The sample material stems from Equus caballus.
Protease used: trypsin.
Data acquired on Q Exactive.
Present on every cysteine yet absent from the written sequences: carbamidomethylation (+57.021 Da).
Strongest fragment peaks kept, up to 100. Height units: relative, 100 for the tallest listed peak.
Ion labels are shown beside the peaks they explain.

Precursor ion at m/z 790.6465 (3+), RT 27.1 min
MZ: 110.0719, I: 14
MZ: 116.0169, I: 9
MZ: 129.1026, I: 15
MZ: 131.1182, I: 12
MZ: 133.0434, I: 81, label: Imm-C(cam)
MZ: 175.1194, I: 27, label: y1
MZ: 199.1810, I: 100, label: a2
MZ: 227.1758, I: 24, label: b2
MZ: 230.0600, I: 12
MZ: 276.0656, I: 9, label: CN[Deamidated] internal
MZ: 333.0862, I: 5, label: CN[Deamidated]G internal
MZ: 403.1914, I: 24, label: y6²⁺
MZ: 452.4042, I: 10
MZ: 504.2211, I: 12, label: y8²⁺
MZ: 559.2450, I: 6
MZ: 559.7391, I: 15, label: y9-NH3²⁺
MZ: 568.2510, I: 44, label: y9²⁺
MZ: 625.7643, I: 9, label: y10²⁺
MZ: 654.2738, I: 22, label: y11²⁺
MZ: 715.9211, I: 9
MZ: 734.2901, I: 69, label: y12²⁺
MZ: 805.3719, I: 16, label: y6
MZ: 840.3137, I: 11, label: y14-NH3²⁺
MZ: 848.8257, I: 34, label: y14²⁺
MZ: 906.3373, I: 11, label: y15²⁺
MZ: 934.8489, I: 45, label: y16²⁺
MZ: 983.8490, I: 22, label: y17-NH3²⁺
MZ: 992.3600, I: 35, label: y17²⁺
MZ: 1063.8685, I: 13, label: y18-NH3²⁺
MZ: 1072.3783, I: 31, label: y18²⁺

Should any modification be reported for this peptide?
Yes; deamidation on N4.

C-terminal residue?
Arginine [R].

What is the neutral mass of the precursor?
The neutral mass is 2368.918 Da, from (m/z − 1.00728) × 3.

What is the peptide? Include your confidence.
LLCN[Deamidated]GDNDCGDQSDEANCRR
Assignment confidence: firm, 99%

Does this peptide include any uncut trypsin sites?
Count: 1. Location: after R19.

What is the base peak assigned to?
The peak at m/z 199.1810 comes from a2, that is, the first 2 residues (LL), charge 1+, minus CO.

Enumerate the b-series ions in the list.
b2.

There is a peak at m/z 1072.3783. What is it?
Assignment for m/z 1072.3783: y18²⁺, i.e. the last 18 residues (CNGDNDCGDQSDEANCRR), charge 2+.